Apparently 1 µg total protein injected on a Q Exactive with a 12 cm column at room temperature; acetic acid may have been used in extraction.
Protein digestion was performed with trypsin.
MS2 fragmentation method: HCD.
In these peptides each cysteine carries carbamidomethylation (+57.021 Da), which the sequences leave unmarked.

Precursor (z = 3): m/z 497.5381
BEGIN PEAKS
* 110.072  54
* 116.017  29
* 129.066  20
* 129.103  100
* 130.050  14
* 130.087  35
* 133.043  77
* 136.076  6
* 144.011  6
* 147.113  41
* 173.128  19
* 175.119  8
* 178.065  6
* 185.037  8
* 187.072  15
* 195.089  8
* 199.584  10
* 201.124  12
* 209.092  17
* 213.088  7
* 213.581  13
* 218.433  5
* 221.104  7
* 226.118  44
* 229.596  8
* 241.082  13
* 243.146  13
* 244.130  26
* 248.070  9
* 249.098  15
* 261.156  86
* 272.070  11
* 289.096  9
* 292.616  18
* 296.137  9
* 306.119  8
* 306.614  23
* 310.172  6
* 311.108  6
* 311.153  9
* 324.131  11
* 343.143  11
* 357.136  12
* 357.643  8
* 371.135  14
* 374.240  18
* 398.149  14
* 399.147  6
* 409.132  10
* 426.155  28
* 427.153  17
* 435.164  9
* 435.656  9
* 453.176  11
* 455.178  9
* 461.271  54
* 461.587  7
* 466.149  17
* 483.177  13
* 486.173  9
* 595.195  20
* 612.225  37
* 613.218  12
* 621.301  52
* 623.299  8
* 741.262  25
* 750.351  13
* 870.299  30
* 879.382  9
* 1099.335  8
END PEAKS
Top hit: CQHGEEECSINK - near certain, 99%
Modifications: only the fixed ones; Chemical formula: C57H91N19O24S2; Matched intensity: 71%; Bond coverage: 10 of 11; Observed mass: 1489.592 Da; Residues whose order the peaks leave open: C1-Q2
Identified fragments: 110.072 is immonium H, 129.103 is y1-18, 130.087 is y1-17, 133.043 is a1, 147.113 is y1, 173.128 is internal SI-28, 187.072 is internal GE, 195.089 is internal HG, 201.124 is internal SI, 213.581 is b3^2+, 243.146 is y2-18, 244.130 is y2-17, 248.070 is internal CS, 261.156 is y2, 272.070 is b2-17, 289.096 is b2, 306.119 is internal HGE-18, 306.614 is b5^2+, 311.153 is y5^2+, 324.131 is internal HGE, 371.135 is b6^2+, 374.240 is y3, 409.132 is b3-17, 426.155 is b3, 435.656 is b7^2+, 453.176 is internal HGEE, 461.271 is y4, 466.149 is b4-17, 483.177 is b4, 595.195 is b5-17, 612.225 is b5, 621.301 is y5, 741.262 is b6, 750.351 is y6, 870.299 is b7, 879.382 is y7